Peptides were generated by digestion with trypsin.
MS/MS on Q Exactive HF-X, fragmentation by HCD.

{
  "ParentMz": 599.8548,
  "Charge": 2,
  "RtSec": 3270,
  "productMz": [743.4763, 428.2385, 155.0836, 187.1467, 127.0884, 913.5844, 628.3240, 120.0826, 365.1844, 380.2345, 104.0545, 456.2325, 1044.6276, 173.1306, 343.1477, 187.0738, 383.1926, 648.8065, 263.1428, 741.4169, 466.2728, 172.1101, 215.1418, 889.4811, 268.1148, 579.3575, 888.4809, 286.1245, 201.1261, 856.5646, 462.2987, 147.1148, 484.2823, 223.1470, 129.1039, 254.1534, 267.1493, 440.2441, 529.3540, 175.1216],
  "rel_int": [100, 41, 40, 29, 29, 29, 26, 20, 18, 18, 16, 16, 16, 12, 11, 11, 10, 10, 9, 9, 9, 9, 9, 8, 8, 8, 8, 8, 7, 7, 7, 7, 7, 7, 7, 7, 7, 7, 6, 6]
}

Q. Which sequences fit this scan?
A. GPMGLPALTTIK
Match probability: 99%

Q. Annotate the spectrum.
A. y(1) +K = 147.1148, y(4) +TTI = 462.2987, y(7) +PAL = 743.4763, y(8) +L = 856.5646, y(9) +G = 913.5844, y(10) +M = 1044.6276, b(2) +GP = 155.0836, b(3) +M = 286.1245, b(4) +G = 343.1477, b(5) +L = 456.2325, y(1)-H2O = 129.1039, b(3)-H2O = 268.1148, a(2) = 127.0884, a(5) = 428.2385, internal LT-CO = 187.1467, internal LT = 215.1418, internal PALTT = 484.2823, M immonium = 104.0545

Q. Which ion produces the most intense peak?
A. The peak at m/z 743.4763 is assigned to y(7), which represents the last 7 residues (PALTTIK), charge 1+.